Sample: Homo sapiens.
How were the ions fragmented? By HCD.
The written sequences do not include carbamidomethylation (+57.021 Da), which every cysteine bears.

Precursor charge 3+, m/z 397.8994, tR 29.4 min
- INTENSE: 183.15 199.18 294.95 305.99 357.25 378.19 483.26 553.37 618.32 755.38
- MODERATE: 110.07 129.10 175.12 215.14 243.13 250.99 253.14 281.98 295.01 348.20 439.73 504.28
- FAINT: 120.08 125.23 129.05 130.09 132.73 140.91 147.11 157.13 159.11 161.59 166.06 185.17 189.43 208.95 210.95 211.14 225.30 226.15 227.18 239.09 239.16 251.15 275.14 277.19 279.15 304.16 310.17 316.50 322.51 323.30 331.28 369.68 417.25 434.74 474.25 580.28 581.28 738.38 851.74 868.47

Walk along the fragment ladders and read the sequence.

For the precursor at m/z 397.8994 in charge state 3+, the neutral mass is 1190.676 Da.

y-ion ladder, read starting at the C-terminus, from H2O plus a proton (19.018):
y1 175.12: +156.10 = R
y2 304.16: +129.04 = E
y3 417.25: +113.09 = L/I
y4 504.28: +87.03 = S
y5 618.32: +114.04 = N
y6 755.38: +137.06 = H
y7 868.47: +113.09 = L/I
Step from the last y ion to MH+: 323.21 = residues left unassigned

Result: {323.21}LHNSLER, incomplete where a mass is shown. L stands for leucine or isoleucine, which have the same mass.

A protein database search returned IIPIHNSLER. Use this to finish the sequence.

323.21 = IIP (calculated 323.221)
The whole peptide comes to 1190.677 Da, against 1190.676 measured.

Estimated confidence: 99%
Explained peaks:
378.19,y6++
199.18,a2
755.38,y6
618.32,y5
483.26,y8++
183.15,int IP-CO
215.14,int LE-CO
110.07,H immonium
504.28,y4
175.12,y1
243.13,int LE
348.20,int PIH
211.14,int IP
434.74,y7++
227.18,b2
868.47,y7
322.51,y8+++
369.68,y6-NH3++
251.15,int IH
474.25,y8-H2O++
417.25,y3
304.16,y2